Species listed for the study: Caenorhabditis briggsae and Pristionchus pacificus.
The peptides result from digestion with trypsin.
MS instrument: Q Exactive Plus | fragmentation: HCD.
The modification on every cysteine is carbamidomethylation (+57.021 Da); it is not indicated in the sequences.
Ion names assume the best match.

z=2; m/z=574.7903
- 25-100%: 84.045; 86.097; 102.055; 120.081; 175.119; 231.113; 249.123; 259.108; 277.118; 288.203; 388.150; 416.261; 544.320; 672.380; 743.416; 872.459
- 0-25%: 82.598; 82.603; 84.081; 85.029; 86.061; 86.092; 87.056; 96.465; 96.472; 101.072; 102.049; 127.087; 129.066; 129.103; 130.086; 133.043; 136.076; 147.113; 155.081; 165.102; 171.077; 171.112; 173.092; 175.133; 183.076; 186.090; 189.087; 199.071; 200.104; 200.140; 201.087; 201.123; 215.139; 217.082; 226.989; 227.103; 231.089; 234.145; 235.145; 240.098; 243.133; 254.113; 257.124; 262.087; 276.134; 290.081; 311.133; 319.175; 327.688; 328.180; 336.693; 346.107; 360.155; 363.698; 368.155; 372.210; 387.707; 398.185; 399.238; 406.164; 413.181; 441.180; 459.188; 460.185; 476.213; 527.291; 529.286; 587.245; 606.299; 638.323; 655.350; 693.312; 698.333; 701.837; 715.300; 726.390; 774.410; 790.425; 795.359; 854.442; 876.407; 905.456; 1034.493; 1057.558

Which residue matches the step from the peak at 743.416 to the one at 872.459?
A residue mass of 129.043, that of glutamate (E), matches the observed gap of 129.043.

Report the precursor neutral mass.
(m/z − 1.00728) × 2 = 1147.566 Da.

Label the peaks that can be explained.
175.119: y1 +R
288.203: y2 +L
416.261: y3 +Q
544.320: y4 +Q
672.380: y5 +Q
336.693: y5^2
743.416: y6 +A
372.210: y6^2
872.459: y7 +E
277.118: b2 +EF
406.164: b3 +E
399.238: y3-NH3
527.291: y4-NH3
655.350: y5-NH3
328.180: y5-NH3^2
726.390: y6-NH3
363.698: y6-NH3^2
854.442: y7-H2O
259.108: b2-H2O
388.150: b3-H2O
459.188: b4-H2O
587.245: b5-H2O
715.300: b6-H2O
102.055: a1
249.123: a2
173.092: internal EA-CO
183.076: internal EA-H2O
200.104: internal AQ
201.087: internal EA
257.124: internal QQ
476.213: internal FEAQ
84.045: immonium E-H2O
86.097: immonium L/I
101.072: immonium Q
120.081: immonium F

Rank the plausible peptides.
1) EFEAQQQLR (0.99)

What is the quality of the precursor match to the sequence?
The expected m/z is 574.7884, making the error +3.4 ppm.

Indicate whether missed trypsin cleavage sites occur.
No site was missed.

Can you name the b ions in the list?
b2 and b3.